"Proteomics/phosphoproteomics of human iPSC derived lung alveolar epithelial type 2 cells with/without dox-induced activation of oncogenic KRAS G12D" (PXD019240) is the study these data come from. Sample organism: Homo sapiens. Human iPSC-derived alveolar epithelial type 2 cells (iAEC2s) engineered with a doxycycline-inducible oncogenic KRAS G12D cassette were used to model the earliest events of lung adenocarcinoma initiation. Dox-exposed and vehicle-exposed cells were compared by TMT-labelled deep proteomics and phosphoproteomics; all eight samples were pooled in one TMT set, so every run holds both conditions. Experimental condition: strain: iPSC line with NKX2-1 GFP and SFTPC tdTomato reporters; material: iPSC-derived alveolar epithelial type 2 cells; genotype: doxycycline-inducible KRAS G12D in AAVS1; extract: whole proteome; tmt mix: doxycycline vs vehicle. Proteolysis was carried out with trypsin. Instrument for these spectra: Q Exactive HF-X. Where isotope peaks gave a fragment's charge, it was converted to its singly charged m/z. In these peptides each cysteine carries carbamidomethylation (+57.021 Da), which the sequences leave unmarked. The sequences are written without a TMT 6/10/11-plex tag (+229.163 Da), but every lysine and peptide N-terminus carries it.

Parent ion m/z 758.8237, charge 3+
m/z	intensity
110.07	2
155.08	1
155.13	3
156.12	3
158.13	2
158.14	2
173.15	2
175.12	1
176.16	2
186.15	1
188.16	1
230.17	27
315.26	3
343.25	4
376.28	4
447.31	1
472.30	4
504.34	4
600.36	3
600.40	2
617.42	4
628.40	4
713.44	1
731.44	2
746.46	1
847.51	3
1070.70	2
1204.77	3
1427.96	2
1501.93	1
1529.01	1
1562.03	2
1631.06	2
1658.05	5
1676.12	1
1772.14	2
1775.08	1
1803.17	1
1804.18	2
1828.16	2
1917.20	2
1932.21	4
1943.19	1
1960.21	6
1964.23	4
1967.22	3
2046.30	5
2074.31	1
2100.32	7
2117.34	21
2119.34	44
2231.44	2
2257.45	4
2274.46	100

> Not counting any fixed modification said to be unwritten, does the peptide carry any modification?
No, nothing to report.

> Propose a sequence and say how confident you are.
LEQIKKTELGAK (0.99)

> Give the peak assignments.
230.17 intact tag; 315.26 a(1); 343.25 b(1); 376.28 y(1); 447.31 y(2); 472.30 b(2); 504.34 y(3); 600.36 b(3); 617.42 y(4); 713.44 b(4); 746.46 y(5); 847.51 y(6); 1070.70 b(5); 1204.77 y(7); 1427.96 b(6); 1529.01 b(7); 1562.03 y(8); 1658.05 b(8); 1803.17 y(10); 1804.18 y(10) 13C; 1828.16 b(10); 1932.21 y(11); 2274.46 prec